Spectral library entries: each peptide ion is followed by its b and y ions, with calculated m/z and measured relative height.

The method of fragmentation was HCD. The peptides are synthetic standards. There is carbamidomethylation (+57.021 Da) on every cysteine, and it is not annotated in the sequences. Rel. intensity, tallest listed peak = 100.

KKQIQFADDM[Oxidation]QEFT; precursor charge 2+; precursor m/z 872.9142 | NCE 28
120.066 5 y1
257.197 11 b2
267.134 22 y2
385.256 11 b3
396.177 2 y3
498.340 20 b4
524.235 4 y4
537.783 9 b9(2+)
611.300 10 b10(2+)
626.398 27 b5
671.271 4 y5
675.330 34 b11(2+)
739.851 100 b12(2+)
773.467 22 b6
813.385 59 b13(2+)
844.504 20 b7
959.531 19 b8
972.362 2 y8
1074.558 19 b9
1119.430 3 y9
1221.593 10 b10
1349.652 4 b11
1478.694 3 b12

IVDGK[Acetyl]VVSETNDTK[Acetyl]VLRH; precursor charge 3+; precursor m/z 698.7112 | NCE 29
156.077 28 y1
213.160 54 b2
312.178 25 y2
328.187 15 b3
398.245 5 y6(2+)
425.262 20 y3
512.780 2 y8(2+)
524.330 14 y4
555.314 14 b5
563.304 13 y9(2+)
627.826 7 y10(2+)
654.382 6 b6
671.341 46 y11(2+)
694.436 12 y5
720.876 71 y12(2+)
753.451 2 b7
770.410 66 y13(2+)
795.484 24 y6
855.463 11 y14(2+)
883.973 31 y15(2+)
910.510 13 y7
941.487 100 y16(2+)
991.021 20 y17(2+)
1024.553 17 y8
1125.601 24 y9
1254.644 11 y10
1341.676 46 y11
1440.744 23 y12
1539.812 7 y13

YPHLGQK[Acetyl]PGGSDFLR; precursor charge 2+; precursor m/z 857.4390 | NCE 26
175.119 2 y1
261.123 1 b2
398.182 6 b3
435.271 5 y3
511.266 5 b4
568.288 1 b5
658.852 2 y12(2+)
696.346 2 b6
727.381 100 y13(2+)
751.373 1 y7
775.907 13 y14(2+)
848.426 32 y8
866.452 6 b7
1018.532 4 y9
1146.590 3 y10
1203.612 22 y11
1279.607 2 b12
1316.696 9 y12
1453.755 4 y13

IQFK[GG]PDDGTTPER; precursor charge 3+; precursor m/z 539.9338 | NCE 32
175.119 11 y1
201.111 7 y3(2+)
242.150 32 b2
251.635 3 y4(2+)
304.162 2 y2
389.218 5 b3
401.214 44 y3
494.223 12 y9(2+)
502.262 26 y4
603.310 12 y5
615.291 14 y10(2+)
631.356 5 b4
660.331 29 y6
688.826 4 y11(2+)
722.341 1 b12(2+)
775.358 22 y7
890.385 11 y8
987.438 100 y9
1229.576 2 y10

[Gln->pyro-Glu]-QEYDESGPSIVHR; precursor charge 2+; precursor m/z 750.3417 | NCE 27
175.119 45 y1
241.082 4 b2
312.178 73 y2
354.711 11 y6(2+)
383.222 11 y7(2+)
404.145 22 b3
411.246 88 y3
426.738 21 y8(2+)
491.259 34 y9(2+)
519.172 61 b4
524.330 13 y4
548.773 23 y10(2+)
611.362 8 y5
630.304 20 y11(2+)
648.215 26 b5
708.415 68 y6
735.247 15 b6
765.437 100 y7
792.268 5 b7
852.469 83 y8
889.321 2 b8
976.353 2 b9
981.511 16 y9
1096.538 10 y10
1188.505 1 b11
1325.564 9 b12

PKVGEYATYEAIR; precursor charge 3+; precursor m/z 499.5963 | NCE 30
175.119 18 y1
226.155 21 b2
288.203 9 y2
325.223 6 b3
326.177 13 y5(2+)
337.679 6 b6(2+)
359.240 42 y3
373.198 8 b7(2+)
376.701 9 y6(2+)
423.721 5 b8(2+)
488.283 95 y4
511.287 6 b5
651.346 100 y5
674.351 10 b6
700.364 13 y12(2+)
745.388 16 b7
752.394 63 y6
823.431 12 y7
846.436 14 b8

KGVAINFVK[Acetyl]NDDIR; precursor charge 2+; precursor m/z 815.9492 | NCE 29
175.119 15 y1
186.124 6 b2
285.192 18 b3
288.203 100 y2
356.229 26 b4
403.230 13 y3
469.313 31 b5
518.257 2 y4
583.356 3 b6
632.300 15 y5
730.425 7 b7
802.405 28 y6
829.493 12 b8
901.474 24 y7
999.599 6 b9
1048.542 28 y8
1162.585 68 y9
1228.668 6 b11
1275.669 27 y10
1343.695 28 b12
1346.706 24 y11
1502.796 11 y13

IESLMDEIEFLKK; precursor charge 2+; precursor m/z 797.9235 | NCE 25
147.113 11 y1
243.134 40 b2
275.208 11 y2
330.166 19 b3
443.250 5 b4
535.360 6 y4
574.291 4 b5
664.403 5 y5
676.860 100 y11(2+)
689.317 4 b6
741.381 29 y12(2+)
777.487 7 y6
818.360 5 b7
906.529 20 y7
1021.556 36 y8
1152.597 55 y9
1265.681 11 y10
1320.639 5 b11
1352.713 58 y11
1481.756 4 y12

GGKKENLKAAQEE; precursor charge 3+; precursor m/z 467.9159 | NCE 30
148.060 100 y1
243.145 4 b3
277.103 10 y2
371.240 7 b4
428.256 8 b8(2+)
463.775 26 b9(2+)
499.293 38 b10(2+)
500.283 11 b5
563.322 67 b11(2+)
627.844 51 b12(2+)
727.410 22 b7
855.505 6 b8